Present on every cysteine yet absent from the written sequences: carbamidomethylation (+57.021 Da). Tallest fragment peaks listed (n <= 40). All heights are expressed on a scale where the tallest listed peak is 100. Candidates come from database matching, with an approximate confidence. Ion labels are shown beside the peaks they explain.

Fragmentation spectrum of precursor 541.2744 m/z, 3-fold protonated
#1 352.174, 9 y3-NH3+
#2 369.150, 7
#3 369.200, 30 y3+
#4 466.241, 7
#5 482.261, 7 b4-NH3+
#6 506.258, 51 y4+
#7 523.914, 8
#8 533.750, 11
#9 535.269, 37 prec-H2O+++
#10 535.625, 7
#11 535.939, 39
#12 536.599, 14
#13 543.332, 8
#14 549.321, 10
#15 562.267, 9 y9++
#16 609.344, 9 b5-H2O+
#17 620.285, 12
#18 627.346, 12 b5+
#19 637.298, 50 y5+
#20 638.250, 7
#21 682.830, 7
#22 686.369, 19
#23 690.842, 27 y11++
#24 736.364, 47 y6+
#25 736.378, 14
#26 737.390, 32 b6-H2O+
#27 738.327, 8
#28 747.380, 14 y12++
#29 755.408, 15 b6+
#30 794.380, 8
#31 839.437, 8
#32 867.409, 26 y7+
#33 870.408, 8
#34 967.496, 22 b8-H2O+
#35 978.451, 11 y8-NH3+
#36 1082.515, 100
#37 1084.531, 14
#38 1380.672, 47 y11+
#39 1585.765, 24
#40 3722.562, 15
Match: QLKEQQMVMHGHR (prob. 99%)
Modifications: none | Precursor neutral mass: 1620.801 Da

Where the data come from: This one is from Adineta vaga. Experimental condition: material: whole animal soluble protein extract. Proteins were digested with trypsin. Note that the instrument was timsTOF Pro.